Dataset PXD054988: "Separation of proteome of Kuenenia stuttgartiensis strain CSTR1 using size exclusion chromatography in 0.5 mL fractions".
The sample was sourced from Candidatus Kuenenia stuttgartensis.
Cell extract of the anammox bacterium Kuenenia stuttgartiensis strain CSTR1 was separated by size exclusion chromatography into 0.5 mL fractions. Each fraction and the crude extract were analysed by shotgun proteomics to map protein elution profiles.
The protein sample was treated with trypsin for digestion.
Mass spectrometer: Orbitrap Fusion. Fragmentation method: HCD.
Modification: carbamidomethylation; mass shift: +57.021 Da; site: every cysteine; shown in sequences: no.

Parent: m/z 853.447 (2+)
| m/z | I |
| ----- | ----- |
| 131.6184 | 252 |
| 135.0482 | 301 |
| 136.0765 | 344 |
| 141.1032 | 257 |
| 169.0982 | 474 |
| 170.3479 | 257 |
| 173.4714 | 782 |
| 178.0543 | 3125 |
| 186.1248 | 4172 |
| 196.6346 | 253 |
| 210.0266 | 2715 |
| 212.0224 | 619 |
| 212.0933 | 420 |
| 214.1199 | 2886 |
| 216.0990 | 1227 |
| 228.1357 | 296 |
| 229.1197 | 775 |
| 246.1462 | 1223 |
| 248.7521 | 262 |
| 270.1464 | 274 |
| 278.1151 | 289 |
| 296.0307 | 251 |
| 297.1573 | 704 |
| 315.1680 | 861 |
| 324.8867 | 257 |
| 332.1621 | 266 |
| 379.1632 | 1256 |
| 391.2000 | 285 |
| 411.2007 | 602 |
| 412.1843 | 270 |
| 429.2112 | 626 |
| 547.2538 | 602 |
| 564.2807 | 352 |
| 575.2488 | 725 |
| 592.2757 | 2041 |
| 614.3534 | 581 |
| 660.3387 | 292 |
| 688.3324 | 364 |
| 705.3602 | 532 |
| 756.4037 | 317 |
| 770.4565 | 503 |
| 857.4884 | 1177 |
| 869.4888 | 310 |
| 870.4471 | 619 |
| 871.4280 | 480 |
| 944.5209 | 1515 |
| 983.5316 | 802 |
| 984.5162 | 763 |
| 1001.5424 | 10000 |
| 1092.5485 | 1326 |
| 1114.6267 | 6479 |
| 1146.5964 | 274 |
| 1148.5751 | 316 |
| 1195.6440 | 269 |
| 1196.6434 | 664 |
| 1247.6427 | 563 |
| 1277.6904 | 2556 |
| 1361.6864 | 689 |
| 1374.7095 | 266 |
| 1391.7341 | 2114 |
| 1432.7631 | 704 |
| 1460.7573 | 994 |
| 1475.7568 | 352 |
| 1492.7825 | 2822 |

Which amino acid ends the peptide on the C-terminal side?
L/I, that is, leucine or isoleucine.

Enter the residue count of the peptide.
It contains 16 residues.

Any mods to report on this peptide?
No, none to report.

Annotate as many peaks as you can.
246.1462: y2 +NL; 614.3534: y6; 770.4565: y7 +R; 857.4884: y8 +S; 944.5209: y9 +S; 1001.5424: y10 +G; 1114.6267: y11 +L; 1277.6904: y12 +Y; 1391.7341: y13 +N; 1492.7825: y14 +T; 214.1199: b2 +NV; 315.1680: b3 +T; 429.2112: b4 +N; 592.2757: b5 +Y; 705.3602: b6 +L; 1092.5485: b10; 1361.6864: b13 +PTA; 1460.7573: b14 +V; 228.1357: y2-H2O; 229.1197: y2-NH3; 983.5316: y10-H2O; 984.5162: y10-NH3; 1374.7095: y13-NH3; 1475.7568: y14-NH3; 297.1573: b3-H2O; 411.2007: b4-H2O; 412.1843: b4-NH3; 575.2488: b5-NH3; 688.3324: b6-NH3; 186.1248: a2; 564.2807: a5; 1432.7631: a14; 216.0990: internal TN; 270.1464: internal PTA; 278.1151: internal NY; 379.1632: internal TNY; 391.2000: internal NYL; 136.0765: immonium Y

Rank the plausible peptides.
NVTNYLGSSRPTAVNL
Confidence: 99%